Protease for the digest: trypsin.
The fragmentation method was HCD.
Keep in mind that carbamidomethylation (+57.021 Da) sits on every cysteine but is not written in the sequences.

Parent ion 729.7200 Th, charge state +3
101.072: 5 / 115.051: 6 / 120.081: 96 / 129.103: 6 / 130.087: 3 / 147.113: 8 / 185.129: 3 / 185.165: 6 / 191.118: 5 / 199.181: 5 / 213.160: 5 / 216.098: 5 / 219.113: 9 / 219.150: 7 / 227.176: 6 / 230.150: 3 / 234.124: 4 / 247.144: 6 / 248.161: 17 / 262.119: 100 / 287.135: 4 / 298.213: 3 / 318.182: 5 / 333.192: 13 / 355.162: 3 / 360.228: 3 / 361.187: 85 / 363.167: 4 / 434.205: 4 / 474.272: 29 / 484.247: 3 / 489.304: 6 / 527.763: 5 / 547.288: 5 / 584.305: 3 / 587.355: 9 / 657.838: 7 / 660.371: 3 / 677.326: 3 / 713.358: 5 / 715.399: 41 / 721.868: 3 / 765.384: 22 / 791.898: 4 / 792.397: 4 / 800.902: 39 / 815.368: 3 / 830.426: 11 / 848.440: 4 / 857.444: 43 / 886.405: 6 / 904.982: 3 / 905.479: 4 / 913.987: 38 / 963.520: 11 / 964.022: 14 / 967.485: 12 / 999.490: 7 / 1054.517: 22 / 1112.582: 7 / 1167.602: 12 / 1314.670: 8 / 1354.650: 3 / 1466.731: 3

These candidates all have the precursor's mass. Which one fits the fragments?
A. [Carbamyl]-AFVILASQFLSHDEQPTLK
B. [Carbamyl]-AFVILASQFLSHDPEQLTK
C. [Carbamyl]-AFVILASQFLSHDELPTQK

B, which is [Carbamyl]-AFVILASQFLSHDPEQLTK. Count the b and y ions that match: 22 for A, 24 for B and 22 for C.

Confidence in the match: very high, 99%
Ion assignments: 147.113: y1; 248.161: y2; 489.304: y4; 715.399: y6; 830.426: y7; 967.485: y8; 484.247: y8^2+; 1054.517: y9; 527.763: y9^2+; 1167.602: y10; 584.305: y10^2+; 1314.670: y11; 657.838: y11^2+; 721.868: y12^2+; 765.384: y13^2+; 800.902: y14^2+; 857.444: y15^2+; 913.987: y16^2+; 963.520: y17^2+; 115.051: b1; 262.119: b2; 361.187: b3; 474.272: b4; 587.355: b5; 129.103: y1-H2O; 130.087: y1-NH3; 230.150: y2-H2O; 713.358: y12-NH3^2+; 791.898: y14-H2O^2+; 792.397: y14-NH3^2+; 848.440: y15-H2O^2+; 904.982: y16-H2O^2+; 905.479: y16-NH3^2+; 234.124: a2; 333.192: a3; 185.129: internal LA; 185.165: internal VI-CO; 199.181: internal IL-CO; 213.160: internal VI; 216.098: internal SQ; 219.150: internal FV-CO; 227.176: internal IL; 247.144: internal FV; 287.135: internal ASQ; 298.213: internal ILA; 355.162: internal PEQ; 360.228: internal FVI; 363.167: internal SQF; 434.205: internal ASQF; 101.072: Q immonium; 120.081: F immonium; 964.022: y17^2+ 13C